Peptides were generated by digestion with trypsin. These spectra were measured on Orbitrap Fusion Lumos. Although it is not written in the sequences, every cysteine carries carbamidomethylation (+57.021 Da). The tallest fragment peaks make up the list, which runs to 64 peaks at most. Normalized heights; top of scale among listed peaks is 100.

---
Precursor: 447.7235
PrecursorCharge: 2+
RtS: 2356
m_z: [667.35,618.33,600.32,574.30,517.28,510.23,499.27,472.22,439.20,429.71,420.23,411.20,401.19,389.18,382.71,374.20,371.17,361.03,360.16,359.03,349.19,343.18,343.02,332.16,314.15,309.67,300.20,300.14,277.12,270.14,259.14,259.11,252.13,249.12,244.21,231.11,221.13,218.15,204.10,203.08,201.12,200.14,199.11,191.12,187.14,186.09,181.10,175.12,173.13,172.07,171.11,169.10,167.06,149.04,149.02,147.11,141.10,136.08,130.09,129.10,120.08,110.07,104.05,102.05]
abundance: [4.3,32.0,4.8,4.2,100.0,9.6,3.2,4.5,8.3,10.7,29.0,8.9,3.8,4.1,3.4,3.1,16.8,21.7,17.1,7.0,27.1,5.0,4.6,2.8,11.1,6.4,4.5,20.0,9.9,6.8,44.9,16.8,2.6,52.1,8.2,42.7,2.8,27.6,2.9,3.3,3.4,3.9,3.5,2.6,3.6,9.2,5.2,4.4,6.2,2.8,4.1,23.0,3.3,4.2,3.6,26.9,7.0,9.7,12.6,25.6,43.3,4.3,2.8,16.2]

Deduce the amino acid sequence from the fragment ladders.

Precursor m/z 447.7235 at 2+ works out to 893.432 Da neutral mass.

y series | from C-terminus | start H2O + H+ (19.018):
y1 147.11: +128.09 = K
y2 218.15: +71.04 = A
y3 349.19: +131.04 = M
y4 420.23: +71.04 = A
y5 517.28: +97.05 = P
y6 618.33: +101.05 = T
Taking the last y ion from MH+ leaves 276.11 = a gap consistent with E + F

What the steps support is [276.11 Da]TPAMAK; they leave the rest open.

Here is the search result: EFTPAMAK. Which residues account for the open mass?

Gap 276.11 -> EF (276.111)
Peptide mass: 893.432 Da (calculated).

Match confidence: 0.99
Peak labels: 102.05: a1 | 104.05: M immonium | 120.08: F immonium | 129.10: y1-H2O | 130.09: y1-NH3 | 141.10: internal-PA-CO | 147.11: y1 | 169.10: internal-PA | 171.11: internal-TP-CO | 181.10: internal-TP-H2O | 199.11: internal-TP | 200.14: y2-H2O | 201.12: y2-NH3 | 203.08: internal-AM | 218.15: y2 | 249.12: a2 | 252.13: internal-TPA-H2O | 259.11: b2-H2O | 259.14: y5++ | 270.14: internal-TPA | 277.12: b2 | 300.14: internal-PAM | 309.67: y6++ | 332.16: y3-NH3 | 349.19: y3 | 360.16: b3-H2O | 371.17: internal-PAMA | 374.20: y7-H2O++ | 401.19: internal-TPAM | 420.23: y4 | 517.28: y5 | 600.32: y6-H2O | 618.33: y6